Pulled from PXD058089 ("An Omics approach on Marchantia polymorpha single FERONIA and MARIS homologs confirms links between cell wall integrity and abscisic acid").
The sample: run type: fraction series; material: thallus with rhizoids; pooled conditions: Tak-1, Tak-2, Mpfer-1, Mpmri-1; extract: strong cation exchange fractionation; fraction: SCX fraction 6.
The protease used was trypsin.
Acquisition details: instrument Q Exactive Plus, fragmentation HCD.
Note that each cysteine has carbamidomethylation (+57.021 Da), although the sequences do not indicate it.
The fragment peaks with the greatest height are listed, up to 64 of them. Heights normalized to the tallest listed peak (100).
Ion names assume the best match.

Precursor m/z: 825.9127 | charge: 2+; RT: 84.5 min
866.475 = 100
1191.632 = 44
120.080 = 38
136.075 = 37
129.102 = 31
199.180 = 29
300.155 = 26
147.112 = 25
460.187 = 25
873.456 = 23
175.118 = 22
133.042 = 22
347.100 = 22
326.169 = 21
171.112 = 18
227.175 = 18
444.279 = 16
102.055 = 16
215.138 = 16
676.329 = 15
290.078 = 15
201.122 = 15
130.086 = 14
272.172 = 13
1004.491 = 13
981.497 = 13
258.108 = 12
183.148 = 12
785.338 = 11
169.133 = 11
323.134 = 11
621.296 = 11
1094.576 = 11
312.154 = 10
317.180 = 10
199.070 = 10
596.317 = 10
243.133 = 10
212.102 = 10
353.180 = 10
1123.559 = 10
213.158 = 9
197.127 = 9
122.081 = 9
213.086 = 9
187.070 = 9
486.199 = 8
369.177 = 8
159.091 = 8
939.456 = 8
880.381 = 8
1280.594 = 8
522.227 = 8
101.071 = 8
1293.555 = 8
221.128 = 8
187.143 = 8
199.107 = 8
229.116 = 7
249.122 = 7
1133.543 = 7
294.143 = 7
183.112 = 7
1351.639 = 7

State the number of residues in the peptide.
Length: 15 residues.

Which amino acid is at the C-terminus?
Lysine (K)

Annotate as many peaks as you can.
y1: 147.112
y8: 866.475
y9: 981.497
y10: 1094.576
y11: 1191.632
y11²⁺: 596.317
y12: 1351.639
y12²⁺: 676.329
b2: 171.112
b3: 300.155
b4: 460.187
b7: 785.338
y1-H2O: 129.102
y1-NH3: 130.086
internal-PGG: 212.102
internal-PLD: 326.169
internal-GEC: 347.100
internal-CPLD: 486.199
internal-PGGYF: 522.227
internal-PGGYFV: 621.296
imm(E): 102.055
imm(F): 120.080
imm(C(cam)): 133.042
imm(Y): 136.075

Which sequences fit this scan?
LGECPLDPGGYFVVK
P(correct): 0.99

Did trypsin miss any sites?
None present.

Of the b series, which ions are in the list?
b2, b3, b4 and b7.

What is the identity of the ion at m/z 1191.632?
mz=1191.632; ion=y11; description=the last 11 residues (PLDPGGYFVVK), charge 1+